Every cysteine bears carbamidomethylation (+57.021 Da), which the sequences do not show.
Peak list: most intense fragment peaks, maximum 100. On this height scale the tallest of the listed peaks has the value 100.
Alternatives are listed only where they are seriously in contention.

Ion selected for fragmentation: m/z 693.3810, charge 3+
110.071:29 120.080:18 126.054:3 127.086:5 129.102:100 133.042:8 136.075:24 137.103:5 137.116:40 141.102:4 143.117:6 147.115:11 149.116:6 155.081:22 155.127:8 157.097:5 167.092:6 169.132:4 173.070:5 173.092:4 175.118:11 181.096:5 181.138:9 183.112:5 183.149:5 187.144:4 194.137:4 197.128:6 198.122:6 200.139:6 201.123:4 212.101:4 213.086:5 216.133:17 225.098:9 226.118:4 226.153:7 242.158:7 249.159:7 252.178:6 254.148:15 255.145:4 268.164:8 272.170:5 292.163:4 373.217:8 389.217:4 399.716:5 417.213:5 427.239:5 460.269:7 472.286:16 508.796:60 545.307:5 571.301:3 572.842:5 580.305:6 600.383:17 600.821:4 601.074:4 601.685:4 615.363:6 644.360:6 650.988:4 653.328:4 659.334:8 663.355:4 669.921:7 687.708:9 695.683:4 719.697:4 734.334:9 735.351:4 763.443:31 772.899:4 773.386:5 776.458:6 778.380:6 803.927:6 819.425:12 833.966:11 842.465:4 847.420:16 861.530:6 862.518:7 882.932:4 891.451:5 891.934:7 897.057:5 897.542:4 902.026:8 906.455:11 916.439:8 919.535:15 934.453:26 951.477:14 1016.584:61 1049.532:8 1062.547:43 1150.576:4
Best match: GVNRFCLSKPGVYKVTPR
Assignment confidence: almost certain, 99%
Alternative assignments: -
PTMs: only the fixed ones; Calculated monoisotopic mass: 2077.1255 Da; Cleavages seen: 14 of 17; Measured neutral mass: 2077.121 Da; Residues the ladder does not order: G1-V2, N3-R4, F5-C6
Explained peaks: imm. F = 120.080, int. PG-CO = 127.086, a2 = 129.102, imm. C(cam) = 133.042, imm. Y = 136.075, int. PG = 155.081, b2 = 157.097, y1 = 175.118, int. LS-H2O = 183.112, int. SK-H2O = 198.122, int. LS = 201.123, int. SK = 216.133, int. KP = 226.153, int. PGV = 254.148, y2-NH3 = 255.145, y2 = 272.170, int. YK = 292.163, y3 = 373.217, int. PGVY = 417.213, b4 = 427.239, y8++ = 460.269, y4 = 472.286, y9++ = 508.796, int. PGVYK = 545.307, b10-H2O++ = 571.301, y10++ = 572.842, b10++ = 580.305, y5 = 600.383, parent-NH3+++ = 687.708, b6 = 734.334, y6 = 763.443, b14++ = 803.927, a7 = 819.425, b7 = 847.420, y7 = 862.518, a8 = 906.455, b8-H2O = 916.439, y8 = 919.535, b8 = 934.453, y9 = 1016.584, b9 = 1062.547

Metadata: Sample: Homo sapiens. Recorded for this sample: material: primary proximal tubular epithelial cells; method: SILAC spike-in (heavy reference), Q Exactive. MS/MS fragmentation: HCD.